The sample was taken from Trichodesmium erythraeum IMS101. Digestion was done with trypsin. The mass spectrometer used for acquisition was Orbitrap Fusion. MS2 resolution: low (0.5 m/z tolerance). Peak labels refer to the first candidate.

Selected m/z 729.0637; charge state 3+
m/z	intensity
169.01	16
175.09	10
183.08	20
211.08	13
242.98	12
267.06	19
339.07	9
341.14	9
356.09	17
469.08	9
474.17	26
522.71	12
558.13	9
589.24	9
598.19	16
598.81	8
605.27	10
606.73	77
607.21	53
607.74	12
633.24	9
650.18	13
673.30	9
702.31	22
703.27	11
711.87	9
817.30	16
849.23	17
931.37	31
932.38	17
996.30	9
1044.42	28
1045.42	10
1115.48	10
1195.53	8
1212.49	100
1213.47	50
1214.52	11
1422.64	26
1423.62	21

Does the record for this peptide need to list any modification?
No reportable modification.

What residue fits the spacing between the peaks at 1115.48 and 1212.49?
Subtraction gives 97.01, which matches the residue mass of proline (P) (97.05).

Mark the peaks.
175.09	y1
474.17	y4
589.24	y5
702.31	y6
817.30	y7
931.37	y8
1044.42	y9
522.71	y9++
1115.48	y10
558.13	y10++
1212.49	y11
606.73	y11++
1422.64	y13
711.87	y13++
650.18	b5
1195.53	y11-NH3
633.24	b5-NH3
267.06	a2
598.19	y11-NH3++ or y11-H2O++
703.27	y6 isotope
932.38	y8 isotope
1045.42	y9 isotope
1213.47	y11 isotope
1423.62	y13 isotope

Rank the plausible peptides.
FFQNLLPIPAINDLDNGKR - near certain, 99%